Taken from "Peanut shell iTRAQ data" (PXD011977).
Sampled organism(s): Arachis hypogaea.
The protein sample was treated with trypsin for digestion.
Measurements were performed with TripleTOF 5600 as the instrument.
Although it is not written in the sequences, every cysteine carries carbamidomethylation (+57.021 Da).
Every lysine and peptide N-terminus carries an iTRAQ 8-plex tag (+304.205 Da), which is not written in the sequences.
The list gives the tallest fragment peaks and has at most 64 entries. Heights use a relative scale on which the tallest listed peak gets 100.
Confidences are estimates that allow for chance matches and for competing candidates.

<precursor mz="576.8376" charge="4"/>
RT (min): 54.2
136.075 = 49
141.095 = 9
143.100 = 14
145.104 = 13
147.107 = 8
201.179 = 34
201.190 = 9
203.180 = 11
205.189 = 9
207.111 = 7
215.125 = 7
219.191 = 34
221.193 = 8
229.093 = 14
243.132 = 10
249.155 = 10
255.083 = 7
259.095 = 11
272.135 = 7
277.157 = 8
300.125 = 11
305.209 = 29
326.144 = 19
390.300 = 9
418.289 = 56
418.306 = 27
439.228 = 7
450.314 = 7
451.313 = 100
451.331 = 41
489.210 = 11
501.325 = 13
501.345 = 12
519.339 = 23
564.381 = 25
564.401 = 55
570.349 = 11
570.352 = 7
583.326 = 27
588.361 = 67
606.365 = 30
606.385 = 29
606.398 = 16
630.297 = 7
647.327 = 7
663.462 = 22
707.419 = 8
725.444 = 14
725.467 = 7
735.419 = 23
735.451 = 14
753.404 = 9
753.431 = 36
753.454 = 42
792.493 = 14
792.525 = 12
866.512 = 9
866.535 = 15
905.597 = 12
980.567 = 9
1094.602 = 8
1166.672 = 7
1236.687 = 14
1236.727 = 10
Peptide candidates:
1. LTSFLGGNAAYLEVLK (0.99)
Mass error: -6.0 ppm
From protein: Galactokinase (Ahy_A01g001101, A0A445EM30)
Measured neutral mass: 2303.321 Da
Peak labels: 136.075 = Imm-Y, 229.093 = internal-GGN, 243.132 = internal-LE, 305.209 = whole tag, 390.300 = a1, 418.289 = b1, 451.313 = y1, 501.325 = b2-18, 519.339 = b2, 564.401 = y2, 570.352 = y7(2+), 588.361 = b3-18, 606.385 = b3, 663.462 = y3, 725.444 = a4, 753.454 = b4, 792.525 = y4, 866.535 = b5, 905.597 = y5, 980.567 = b7, 1094.602 = b8, 1236.687 = b10